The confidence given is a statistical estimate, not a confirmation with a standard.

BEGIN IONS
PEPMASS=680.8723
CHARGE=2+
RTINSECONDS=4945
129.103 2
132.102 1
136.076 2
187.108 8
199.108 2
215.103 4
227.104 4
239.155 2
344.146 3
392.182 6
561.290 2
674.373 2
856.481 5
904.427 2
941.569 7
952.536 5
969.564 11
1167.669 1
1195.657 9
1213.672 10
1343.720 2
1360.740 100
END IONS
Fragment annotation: 392.182 y3 +PEF | 856.481 b7 | 969.564 b8 +I | 1195.657 b10 +PE | 952.536 b8-NH3 | 941.569 a8 | 1167.669 a10 | 1360.740 parent | 136.076 imm Y
Best candidate: RPRPSVYIPEF (confidence 0.90)
Modified residues: none | Molecular formula: C64H97N17O16 | Precursor mass error: +0.1 ppm | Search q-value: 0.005 | Taxon: Homo sapiens | Observed mass: 1359.730 Da | Order not fixed by the main ion series: R1-Y7, P9-E10

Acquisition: Sample source (organism): Homo sapiens. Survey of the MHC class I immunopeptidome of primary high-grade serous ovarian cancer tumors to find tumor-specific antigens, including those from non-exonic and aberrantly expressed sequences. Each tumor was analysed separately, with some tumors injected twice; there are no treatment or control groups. Experimental condition: material: ovarian tumor tissue; clinical group: high-grade serous ovarian carcinoma; extract: MHC class I immunoprecipitated peptides (W6/32). No protease digestion was performed before the peptides were measured. The measurements were made on Q Exactive HF.